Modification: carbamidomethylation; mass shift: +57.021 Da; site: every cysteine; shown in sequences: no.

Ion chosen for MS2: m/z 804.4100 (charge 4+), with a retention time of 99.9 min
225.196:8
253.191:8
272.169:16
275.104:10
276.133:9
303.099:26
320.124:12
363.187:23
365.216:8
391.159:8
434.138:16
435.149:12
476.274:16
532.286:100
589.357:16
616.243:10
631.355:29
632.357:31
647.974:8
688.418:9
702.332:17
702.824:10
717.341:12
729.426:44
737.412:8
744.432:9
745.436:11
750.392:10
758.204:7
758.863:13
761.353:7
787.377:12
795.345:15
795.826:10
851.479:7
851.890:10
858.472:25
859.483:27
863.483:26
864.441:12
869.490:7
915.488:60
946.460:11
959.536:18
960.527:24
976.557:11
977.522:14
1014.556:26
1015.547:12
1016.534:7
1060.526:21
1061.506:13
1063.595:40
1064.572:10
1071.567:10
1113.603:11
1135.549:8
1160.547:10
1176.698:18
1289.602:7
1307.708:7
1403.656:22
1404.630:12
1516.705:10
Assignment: (+26.02)-ILTVEDHYYEGGIGEAVSAAVVGEPGVTVTR (long shot, 25%)
Fragment assignments: 225.196: a2, 253.191: b2, 365.216: y7++, 476.274: y4, 702.332: b12++, 729.426: y7, 758.863: b13++, 787.377: b14++, 851.890: b15++, 858.472: y8, 859.483: y8 isotope, 915.488: y9, 1014.556: y10, 1160.547: b9, 1289.602: b10, 1403.656: b12, 1516.705: b13

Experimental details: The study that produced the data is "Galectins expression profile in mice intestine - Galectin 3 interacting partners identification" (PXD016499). Sample origin: Mus musculus. Sample details: strain: C57BL/6; material: jejunum enterocytes. The protease used was trypsin. Precursors were fragmented using HCD.